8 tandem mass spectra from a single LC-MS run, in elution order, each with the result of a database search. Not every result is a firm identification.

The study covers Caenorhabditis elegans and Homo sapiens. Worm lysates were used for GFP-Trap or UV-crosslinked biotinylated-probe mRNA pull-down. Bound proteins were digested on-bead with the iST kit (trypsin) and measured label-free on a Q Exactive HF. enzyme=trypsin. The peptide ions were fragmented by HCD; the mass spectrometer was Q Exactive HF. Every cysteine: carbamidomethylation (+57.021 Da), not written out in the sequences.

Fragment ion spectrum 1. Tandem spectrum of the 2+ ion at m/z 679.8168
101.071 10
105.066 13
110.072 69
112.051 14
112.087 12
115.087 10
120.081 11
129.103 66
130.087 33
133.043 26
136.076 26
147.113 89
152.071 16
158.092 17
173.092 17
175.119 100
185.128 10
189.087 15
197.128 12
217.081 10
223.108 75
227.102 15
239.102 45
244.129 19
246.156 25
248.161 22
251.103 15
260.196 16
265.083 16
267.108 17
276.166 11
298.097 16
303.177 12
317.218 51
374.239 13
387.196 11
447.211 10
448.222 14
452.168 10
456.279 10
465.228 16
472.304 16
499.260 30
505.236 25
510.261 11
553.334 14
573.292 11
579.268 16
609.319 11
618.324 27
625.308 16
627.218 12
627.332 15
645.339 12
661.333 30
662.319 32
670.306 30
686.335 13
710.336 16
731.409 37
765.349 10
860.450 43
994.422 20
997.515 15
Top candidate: EACHELITNDR at M+1 [confident]
Cleavages seen: 7 of 10 | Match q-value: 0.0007
Identified fragments: 110.072 imm(H); 112.087 imm(R-NH3); 133.043 imm(C(cam)); 158.092 y1-NH3; 173.092 a2; 175.119 y1; 499.260 y8++; 505.236 y4; 579.268 y9++; 618.324 y5; 627.218 b5; 670.306 precursor-H2O++; 731.409 y6; 860.450 y7; 997.515 y8

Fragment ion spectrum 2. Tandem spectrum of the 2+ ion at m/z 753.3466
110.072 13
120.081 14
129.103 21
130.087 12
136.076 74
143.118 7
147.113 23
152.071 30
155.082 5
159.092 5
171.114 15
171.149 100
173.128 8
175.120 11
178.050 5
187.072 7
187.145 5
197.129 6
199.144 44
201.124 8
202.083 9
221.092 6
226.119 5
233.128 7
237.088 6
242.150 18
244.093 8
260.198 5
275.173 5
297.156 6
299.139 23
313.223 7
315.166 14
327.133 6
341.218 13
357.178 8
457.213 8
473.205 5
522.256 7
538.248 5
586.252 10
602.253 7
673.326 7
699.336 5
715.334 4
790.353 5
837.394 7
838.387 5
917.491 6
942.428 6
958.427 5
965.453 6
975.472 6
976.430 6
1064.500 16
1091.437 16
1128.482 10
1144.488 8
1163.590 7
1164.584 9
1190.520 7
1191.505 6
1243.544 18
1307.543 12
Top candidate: VVYGENEIEM(+31.99)YK [probable]
Precursor error: +2.0 ppm | Cleavages seen: 7 of 11 | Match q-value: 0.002
Identified fragments: 129.103 y1-H2O; 130.087 y1-NH3; 136.076 imm(Y); 147.113 y1; 171.149 a2; 199.144 b2; 357.178 NEI internal; 473.205 y3; 602.253 y4; 715.334 y5; 958.427 y7; 1144.488 y9; 1307.543 y10

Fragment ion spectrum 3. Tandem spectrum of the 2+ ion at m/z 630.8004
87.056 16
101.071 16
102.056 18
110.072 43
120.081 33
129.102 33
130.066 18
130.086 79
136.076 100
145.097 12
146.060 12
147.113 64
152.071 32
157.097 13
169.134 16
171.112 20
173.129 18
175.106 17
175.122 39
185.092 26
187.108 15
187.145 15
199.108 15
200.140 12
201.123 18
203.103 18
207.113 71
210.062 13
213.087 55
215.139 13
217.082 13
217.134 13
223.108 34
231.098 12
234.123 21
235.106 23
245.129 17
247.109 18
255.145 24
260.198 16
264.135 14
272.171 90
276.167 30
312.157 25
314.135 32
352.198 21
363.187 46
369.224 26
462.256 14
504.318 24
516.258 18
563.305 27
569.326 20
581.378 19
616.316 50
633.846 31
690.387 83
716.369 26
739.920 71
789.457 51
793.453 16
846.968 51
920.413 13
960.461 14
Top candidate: AYNFW(+15.99)TVSEK [likely]
Identified fragments: 87.056 imm(N); 102.056 imm(E); 120.081 imm(F); 129.102 y1-H2O; 130.086 y1-NH3; 136.076 imm(Y); 147.113 y1; 207.113 a2; 235.106 b2; 363.187 y3; 462.256 y4; 563.305 y5

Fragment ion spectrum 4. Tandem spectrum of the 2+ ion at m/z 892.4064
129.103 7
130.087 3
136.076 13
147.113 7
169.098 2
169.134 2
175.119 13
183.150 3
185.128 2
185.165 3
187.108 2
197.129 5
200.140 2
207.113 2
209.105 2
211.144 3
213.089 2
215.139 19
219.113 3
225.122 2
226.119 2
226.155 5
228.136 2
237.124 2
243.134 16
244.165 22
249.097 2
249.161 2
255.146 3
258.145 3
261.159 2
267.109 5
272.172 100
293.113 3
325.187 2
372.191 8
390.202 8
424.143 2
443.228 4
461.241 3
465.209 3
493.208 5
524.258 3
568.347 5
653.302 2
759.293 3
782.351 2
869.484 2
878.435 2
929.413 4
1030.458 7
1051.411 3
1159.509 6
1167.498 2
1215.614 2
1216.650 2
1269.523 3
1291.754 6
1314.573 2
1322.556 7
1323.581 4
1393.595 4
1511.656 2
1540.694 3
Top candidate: EIFAYETFEEHDPR at M+1 [confident]
Cleavages seen: 11 of 13 | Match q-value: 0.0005
Identified fragments: 136.076 imm(Y); 175.119 y1; 213.089 DP internal; 215.139 a2; 219.113 FA internal; 225.122 b2-H2O; 243.134 b2; 249.097 EH-H2O internal; 255.146 y2-NH3; 261.159 IF internal; 267.109 EH internal; 272.172 y2; 293.113 YE internal; 372.191 b3-H2O; 390.202 b3; 443.228 b4-H2O; 461.241 b4; 465.209 y7++; 524.258 y4; 653.302 y5; 782.351 y6; 929.413 y7; 1030.458 y8; 1159.509 y9; 1322.556 y10; 1393.595 y11

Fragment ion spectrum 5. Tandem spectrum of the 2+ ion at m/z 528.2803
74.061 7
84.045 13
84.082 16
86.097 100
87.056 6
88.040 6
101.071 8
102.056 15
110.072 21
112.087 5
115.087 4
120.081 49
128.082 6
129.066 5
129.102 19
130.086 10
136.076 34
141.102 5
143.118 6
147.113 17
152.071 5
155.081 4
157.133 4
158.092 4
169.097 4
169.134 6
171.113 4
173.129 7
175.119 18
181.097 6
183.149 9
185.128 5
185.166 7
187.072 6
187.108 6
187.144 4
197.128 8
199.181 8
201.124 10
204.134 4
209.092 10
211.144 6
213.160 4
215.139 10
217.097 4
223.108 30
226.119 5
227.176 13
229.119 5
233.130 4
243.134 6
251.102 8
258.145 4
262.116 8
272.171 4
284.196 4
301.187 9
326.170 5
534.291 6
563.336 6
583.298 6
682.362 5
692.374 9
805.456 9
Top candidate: FNFLATAGSK [unlikely]
Identified fragments: 74.061 imm(T); 84.082 imm(K-NH3); 86.097 imm(L/I); 87.056 imm(N); 120.081 imm(F); 129.102 y1-H2O; 130.086 y1-NH3; 147.113 y1; 262.116 b2; 534.291 y6

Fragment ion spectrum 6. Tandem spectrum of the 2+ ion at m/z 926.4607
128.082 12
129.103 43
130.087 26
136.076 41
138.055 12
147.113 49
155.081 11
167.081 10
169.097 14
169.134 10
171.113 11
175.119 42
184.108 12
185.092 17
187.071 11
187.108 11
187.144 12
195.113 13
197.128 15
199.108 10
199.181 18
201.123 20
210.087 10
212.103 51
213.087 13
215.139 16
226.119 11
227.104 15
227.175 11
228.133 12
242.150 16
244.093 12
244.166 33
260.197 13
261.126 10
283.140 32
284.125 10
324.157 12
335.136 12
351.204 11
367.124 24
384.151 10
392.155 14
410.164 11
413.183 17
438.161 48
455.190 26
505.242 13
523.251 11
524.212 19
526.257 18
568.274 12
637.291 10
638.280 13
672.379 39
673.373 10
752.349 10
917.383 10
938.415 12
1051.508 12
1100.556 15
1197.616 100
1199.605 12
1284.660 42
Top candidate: N(+0.98)GPNALSPPETTPEWIK [likely]; else NGPN(+0.98)ALSPPETTPEWIK [unlikely]
These differ only in where the modification sits.
Identified fragments (first sequence): 129.103 y1-H2O; 130.087 y1-NH3; 147.113 y1; 260.197 y2; 283.140 PNA internal; 324.157 PPE internal; 367.124 b4-NH3; 384.151 b4; 413.183 PEW internal; 438.161 b5-NH3; 455.190 b5; 568.274 b6; 637.291 b7-H2O; 638.280 b7-NH3; 672.379 y5; 752.349 b8; 1100.556 y9; 1197.616 y10; 1284.660 y11

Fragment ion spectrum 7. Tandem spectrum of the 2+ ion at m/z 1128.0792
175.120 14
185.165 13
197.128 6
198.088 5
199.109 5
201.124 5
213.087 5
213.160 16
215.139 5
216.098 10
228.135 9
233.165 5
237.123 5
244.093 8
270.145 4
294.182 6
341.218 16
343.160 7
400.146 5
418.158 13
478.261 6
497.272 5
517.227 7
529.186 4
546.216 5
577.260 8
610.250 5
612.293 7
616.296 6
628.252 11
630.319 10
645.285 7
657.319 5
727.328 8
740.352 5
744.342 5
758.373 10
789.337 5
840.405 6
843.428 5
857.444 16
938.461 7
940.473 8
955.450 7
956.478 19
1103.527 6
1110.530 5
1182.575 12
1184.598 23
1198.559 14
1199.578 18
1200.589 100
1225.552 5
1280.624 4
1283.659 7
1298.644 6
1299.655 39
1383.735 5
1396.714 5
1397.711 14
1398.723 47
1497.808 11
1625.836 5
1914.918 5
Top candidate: LVQSSDQVVVPFP(+15.99)TTYTTTR [likely]
Identified fragments: 175.120 y1; 185.165 a2; 197.128 VP internal; 198.088 QS-H2O internal; 213.160 b2; 216.098 QS internal; 228.135 VQ internal; 244.093 DQ internal; 341.218 b3; 343.160 DQV internal; 418.158 QSSD internal; 478.261 y4; 497.272 b5-H2O; 612.293 b6-H2O; 630.319 b6; 740.352 b7-H2O; 758.373 b7; 840.405 b8-NH3; 843.428 y7; 857.444 b8; 938.461 y8-H2O; 956.478 y8; 1103.527 y9; 1182.575 y10-H2O; 1200.589 y10; 1299.655 y11; 1398.723 y12; 1497.808 y13; 1625.836 y14; 1914.918 y17

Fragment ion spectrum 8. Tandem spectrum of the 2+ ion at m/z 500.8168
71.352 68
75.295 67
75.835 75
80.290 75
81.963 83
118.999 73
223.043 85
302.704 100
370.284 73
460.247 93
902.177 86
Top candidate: unknown